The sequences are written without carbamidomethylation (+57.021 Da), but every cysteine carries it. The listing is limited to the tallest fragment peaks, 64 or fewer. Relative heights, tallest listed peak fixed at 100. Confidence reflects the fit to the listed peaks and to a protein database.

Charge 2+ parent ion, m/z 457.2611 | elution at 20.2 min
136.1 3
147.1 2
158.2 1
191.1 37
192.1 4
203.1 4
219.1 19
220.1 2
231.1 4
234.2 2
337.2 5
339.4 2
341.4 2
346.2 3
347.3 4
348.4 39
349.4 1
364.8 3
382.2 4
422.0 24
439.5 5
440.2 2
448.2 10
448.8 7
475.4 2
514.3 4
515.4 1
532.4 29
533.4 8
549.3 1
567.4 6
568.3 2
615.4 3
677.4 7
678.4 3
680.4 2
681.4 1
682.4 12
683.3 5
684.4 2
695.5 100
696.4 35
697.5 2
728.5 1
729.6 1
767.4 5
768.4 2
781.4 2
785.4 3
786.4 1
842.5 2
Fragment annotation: 234.2 is y2 +SK | 347.3 is y3 +L | 532.4 is y5 +GK | 695.5 is y6 +Y | 348.4 is y6++ | 422.0 is y7++ +F | 219.1 is b2 +AF | 382.2 is b3 +Y | 567.4 is b5 +GK | 680.4 is b6 +L | 767.4 is b7 +S | 514.3 is y5-H2O | 677.4 is y6-H2O | 549.3 is b5-H2O | 191.1 is a2 | 448.2 is p-H2O++ | 136.1 is imm(Y) | 533.4 is y5 isotope | 568.3 is b5 isotope | 681.4 is b6 isotope | 696.4 is y6 isotope | 768.4 is b7 isotope
Candidates, best first:
1. AFYGKLSK (confidence 99%)
Modified residues: none | Error: +0.8 ppm | Bonds covered: 6 of 7 | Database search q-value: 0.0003 | Observed mass: 912.508 Da | Cleavage: one end was not made by the enzyme

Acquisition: Synthetic tryptic peptides representing human proteins were made in pools of about 1,000 peptides and measured by LC-MS/MS. Runs differ by peptide pool and by fragmentation method (HCD, CID, ETD, EThCD), to build a spectral library for deep-learning spectrum prediction. Sample conditions: run type: standard; material: synthetic tryptic peptide pool. Mass spectrometer Orbitrap Fusion ETD, fragmentation CID. The fragment scans are low resolution (about ±0.5 m/z). Origin: chemical peptide synthesis.